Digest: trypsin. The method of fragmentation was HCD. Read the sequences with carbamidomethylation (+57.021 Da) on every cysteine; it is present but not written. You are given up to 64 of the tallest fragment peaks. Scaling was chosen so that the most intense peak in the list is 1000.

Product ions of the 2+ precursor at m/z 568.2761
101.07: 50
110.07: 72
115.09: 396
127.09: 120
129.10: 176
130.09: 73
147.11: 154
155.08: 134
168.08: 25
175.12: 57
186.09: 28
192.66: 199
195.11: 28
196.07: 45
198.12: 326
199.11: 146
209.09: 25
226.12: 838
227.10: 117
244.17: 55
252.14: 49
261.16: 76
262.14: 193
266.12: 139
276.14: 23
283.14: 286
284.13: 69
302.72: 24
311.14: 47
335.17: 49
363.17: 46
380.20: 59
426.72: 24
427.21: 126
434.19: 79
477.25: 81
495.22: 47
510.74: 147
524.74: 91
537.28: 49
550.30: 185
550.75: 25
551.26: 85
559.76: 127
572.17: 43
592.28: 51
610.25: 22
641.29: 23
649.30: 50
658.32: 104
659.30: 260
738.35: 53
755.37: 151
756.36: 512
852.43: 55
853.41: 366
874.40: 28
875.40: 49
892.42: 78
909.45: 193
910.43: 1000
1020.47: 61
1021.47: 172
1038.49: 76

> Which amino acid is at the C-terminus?
Residue: lysine (K).

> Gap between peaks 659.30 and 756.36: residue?
The peaks are 97.06 apart, matching proline (P) with residue mass 97.05.

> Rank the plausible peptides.
#1 PQGPPPQGDN(deam)K (strong)

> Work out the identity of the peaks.
  147.11 y1
  262.14 y2
  434.19 y4
  659.30 y6
  756.36 y7
  853.41 y8
  427.21 y8++
  910.43 y9
  1038.49 y10
  226.12 b2
  283.14 b3
  380.20 b4
  477.25 b5
  874.40 b9
  129.10 y1-H2O
  130.09 y1-NH3
  641.29 y6-H2O
  738.35 y7-H2O
  892.42 y9-H2O
  1020.47 y10-H2O
  1021.47 y10-NH3
  510.74 y10-H2O++
  209.09 b2-NH3
  266.12 b3-NH3
  363.17 b4-NH3
  198.12 a2
  559.76 precursor-NH3++
  127.09 GP-CO internal
  155.08 GP internal
  186.09 QG internal
  195.11 PP internal
  252.14 GPP internal
  495.22 PPQGD internal
  592.28 PPPQGD internal
  610.25 PPQGDN(deam) internal
  101.07 Imm-Q

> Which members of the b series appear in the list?
b2, b3, b4, b5 and b9.

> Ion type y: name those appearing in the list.
y1, y2, y4, y6, y7, y8, y9 and y10.

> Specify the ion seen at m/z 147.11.
The m/z 147.11 peak is y1, meaning the last residue (K), charge 1+.

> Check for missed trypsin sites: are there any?
None.